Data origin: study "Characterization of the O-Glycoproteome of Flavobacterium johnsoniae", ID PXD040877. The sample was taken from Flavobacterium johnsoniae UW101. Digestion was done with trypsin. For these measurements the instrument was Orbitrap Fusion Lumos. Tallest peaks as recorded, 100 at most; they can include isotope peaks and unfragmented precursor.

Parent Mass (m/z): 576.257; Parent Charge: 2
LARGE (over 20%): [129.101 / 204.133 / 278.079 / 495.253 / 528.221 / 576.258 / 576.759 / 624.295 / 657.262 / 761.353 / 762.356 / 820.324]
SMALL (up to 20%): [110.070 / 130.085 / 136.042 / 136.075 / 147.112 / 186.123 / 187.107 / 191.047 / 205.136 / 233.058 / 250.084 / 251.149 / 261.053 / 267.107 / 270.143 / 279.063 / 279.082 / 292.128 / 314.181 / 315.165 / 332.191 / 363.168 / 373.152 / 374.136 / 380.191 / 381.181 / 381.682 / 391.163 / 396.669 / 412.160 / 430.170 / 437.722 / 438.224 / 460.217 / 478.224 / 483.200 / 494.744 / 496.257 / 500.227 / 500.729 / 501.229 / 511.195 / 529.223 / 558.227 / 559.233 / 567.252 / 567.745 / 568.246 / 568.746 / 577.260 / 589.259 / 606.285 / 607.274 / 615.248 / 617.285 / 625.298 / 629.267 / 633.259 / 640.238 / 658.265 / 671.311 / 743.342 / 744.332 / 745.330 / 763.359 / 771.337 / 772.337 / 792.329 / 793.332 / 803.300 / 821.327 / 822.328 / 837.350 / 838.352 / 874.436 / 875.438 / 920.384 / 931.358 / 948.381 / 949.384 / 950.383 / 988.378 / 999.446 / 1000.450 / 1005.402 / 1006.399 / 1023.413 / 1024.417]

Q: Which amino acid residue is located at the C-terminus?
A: Lysine, written K.

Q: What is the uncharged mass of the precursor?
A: In daltons, 1150.499, from (m/z − 1.00728) × 2.

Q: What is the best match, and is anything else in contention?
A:
1. M(diox)NIHEYQGK, 0.90

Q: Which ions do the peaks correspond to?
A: b2 = 278.079, parent 2+ = 576.258, y6 = 761.353, parent 2+ isotope = 576.759, y2 = 204.133, b5 = 657.262, y5 = 624.295, y4 = 495.253, y6 isotope = 762.356, b6 = 820.324, b4 = 528.221, y1-H2O = 129.101, a4 = 500.227, imm H = 110.070, y6 2+ = 381.181, parent-NH3 2+ = 567.745, y1 = 147.112, b7 = 948.381, y3-NH3 = 315.165, b5 isotope = 658.265, y7 = 874.436, parent 2+ 2nd isotope = 577.260, b2-NH3 = 261.053, internal HEYQ = 558.227, b6 isotope = 821.327, y2-H2O = 186.123, y3 = 332.191, a2 = 250.084, internal HE = 267.107, b2 isotope = 279.082, y1-NH3 = 130.085, a1 = 136.042, y5 isotope = 625.298, parent-NH3 2+ isotope = 568.246, y5-H2O = 606.285, b7 isotope = 949.384, y3-H2O = 314.181, y6-NH3 = 744.332, a6 = 792.329, a5 = 629.267, b3 = 391.163, b8 = 1005.402, y7 2+ = 437.722, y4 isotope = 496.257, y7 isotope = 875.438, y6-H2O = 743.342, b8 isotope = 1006.399, b4 isotope = 529.223, y6 2+ isotope = 381.682, internal HEY = 430.170, internal HEY-H2O = 412.160, internal HEYQ isotope = 559.233, imm Y = 136.075, a4 isotope = 501.229, y6 2nd isotope = 763.359, b5-NH3 = 640.238, internal IHE = 380.191, b8-NH3 = 988.378, y8 2+ = 494.744, y2-NH3 = 187.107, y4-NH3 = 478.224, a3 = 363.168, y7 2+ isotope = 438.224, y5-NH3 = 607.274, b3-NH3 = 374.136, a7 = 920.384, y6-NH3 isotope = 745.330, internal IH = 251.149, b4-NH3 = 511.195, y2 isotope = 205.136, internal YQ = 292.128, a6 isotope = 793.332, b6-NH3 = 803.300, b6 2nd isotope = 822.328, parent-NH3 2+ 2nd isotope = 568.746, parent-H2O 2+ = 567.252, b7-NH3 = 931.358, b3-H2O = 373.152, b7 2nd isotope = 950.383

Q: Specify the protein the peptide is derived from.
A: Succinate--CoA ligase [ADP-forming] subunit beta (sucC, A5FHX8), residues 1 to 9.